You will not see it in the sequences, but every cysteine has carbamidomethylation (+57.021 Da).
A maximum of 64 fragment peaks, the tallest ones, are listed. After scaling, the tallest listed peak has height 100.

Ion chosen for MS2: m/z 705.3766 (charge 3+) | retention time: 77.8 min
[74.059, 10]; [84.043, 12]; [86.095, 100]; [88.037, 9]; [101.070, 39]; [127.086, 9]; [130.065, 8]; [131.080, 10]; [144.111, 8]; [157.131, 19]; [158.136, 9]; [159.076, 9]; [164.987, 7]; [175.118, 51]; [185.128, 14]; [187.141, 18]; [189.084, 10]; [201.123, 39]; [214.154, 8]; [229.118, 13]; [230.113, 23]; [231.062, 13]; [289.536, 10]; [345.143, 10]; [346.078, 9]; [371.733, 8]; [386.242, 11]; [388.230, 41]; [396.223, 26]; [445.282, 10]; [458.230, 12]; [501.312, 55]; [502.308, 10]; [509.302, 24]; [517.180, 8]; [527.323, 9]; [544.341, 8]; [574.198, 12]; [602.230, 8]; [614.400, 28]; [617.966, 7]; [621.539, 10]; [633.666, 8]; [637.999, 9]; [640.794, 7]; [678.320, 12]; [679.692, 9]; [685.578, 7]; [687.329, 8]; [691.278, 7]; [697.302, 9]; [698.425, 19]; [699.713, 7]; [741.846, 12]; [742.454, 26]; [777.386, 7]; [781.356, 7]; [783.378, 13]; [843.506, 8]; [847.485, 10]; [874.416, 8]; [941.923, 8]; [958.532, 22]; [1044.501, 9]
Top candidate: AIQTLK(carb)DDDIDTQLINVR
Confidence: 90%
Modified residues: carbamylation on K6 | Monoisotopic mass: 2113.1015 Da | Mass error: +3.1 ppm | Explained intensity: 64% | Backbone bonds with an ion: 10 of 17 | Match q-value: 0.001 | Protein: Adhesin (znuA, I3R775) | Order not shown by the fragments: A1-I2, Q3-L5, D7-I10, N16-V17
Peak annotations:
74.06  imm(T)
86.10  imm(L/I)
101.07  imm(Q)
157.13  a2
175.12  y1
185.13  b2
201.12  internal DI-CO
229.12  internal DI
230.11  internal QT
231.06  internal DD
345.14  internal DTQ
371.73  y6²⁺
386.24  internal TLK(carb)
388.23  y3
396.22  b4-H2O
501.31  y4
509.30  b5-H2O
527.32  b5
614.40  y5
678.32  b12-NH3²⁺
698.43  b6
741.85  b13-H2O²⁺
742.45  y6
843.51  y7
958.53  y8

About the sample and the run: The sample was obtained from Haloferax mediterranei ATCC 33500. Experimental condition: strain: R-4 (ATCC 33500); material: membrane fraction (detergent micelles); genotype: wild type; treatment: anaerobic with 50 mM nitrate (denitrifying); time: 6 days anaerobic incubation; medium: 20% salt water with 0.5% yeast extract; extract: Triton X-100 solubilised membrane proteins; method: reversed-phase peptide LC, positive ESI QTOF, Auto MS/MS. Peptides were generated by digestion with trypsin. Dissociation method: CID.